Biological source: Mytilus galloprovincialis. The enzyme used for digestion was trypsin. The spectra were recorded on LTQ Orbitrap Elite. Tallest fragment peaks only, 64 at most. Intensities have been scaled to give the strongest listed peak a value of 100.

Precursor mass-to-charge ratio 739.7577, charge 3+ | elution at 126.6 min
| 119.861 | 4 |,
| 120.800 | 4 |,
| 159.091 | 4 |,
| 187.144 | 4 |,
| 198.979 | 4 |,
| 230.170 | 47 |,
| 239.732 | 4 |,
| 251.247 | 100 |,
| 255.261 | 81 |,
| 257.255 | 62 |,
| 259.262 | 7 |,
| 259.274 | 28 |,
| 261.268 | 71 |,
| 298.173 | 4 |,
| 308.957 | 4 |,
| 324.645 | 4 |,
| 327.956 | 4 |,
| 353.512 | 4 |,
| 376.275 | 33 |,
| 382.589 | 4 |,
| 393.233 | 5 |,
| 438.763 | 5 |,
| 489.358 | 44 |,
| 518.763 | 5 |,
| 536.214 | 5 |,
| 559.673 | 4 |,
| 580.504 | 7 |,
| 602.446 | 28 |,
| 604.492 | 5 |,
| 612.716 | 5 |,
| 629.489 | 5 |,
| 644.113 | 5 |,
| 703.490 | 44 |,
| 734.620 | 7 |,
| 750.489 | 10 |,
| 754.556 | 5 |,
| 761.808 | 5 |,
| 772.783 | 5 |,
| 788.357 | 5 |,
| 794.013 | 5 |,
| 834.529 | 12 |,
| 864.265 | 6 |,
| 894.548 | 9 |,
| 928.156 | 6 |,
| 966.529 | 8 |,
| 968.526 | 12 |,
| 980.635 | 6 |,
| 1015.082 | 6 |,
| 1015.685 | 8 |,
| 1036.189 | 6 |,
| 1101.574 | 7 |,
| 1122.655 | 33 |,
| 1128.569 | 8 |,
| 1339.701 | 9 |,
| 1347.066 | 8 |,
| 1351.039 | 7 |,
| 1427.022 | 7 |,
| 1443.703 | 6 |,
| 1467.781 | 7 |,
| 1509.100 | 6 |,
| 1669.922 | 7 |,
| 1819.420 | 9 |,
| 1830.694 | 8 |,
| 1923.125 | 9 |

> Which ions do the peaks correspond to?
230.170: cleaved tag | 376.275: y(1) | 393.233: b(1) | 489.358: y(2) | 602.446: y(3) | 703.490: y(4) | 750.489: b(2) | 834.529: y(5) | 894.548: b(4) | 1122.655: b(6) | 1467.781: y(11)

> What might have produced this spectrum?
[+229.1629]-YK[+229.1629]GSIDC[+57.0215]TMTIIK[+229.1629]
Confidence in the match: 0.99

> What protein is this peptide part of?
ADP/ATP translocase (MGAL_10B012675, A0A8B6GV47), residues 247 to 259.

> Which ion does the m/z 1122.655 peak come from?
m/z 1122.655 is due to b(6), that is, the first 6 residues (YKGSID), charge 1+.

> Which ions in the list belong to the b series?
b1, b2, b4 and b6.

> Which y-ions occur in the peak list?
y1, y2, y3, y4, y5 and y11.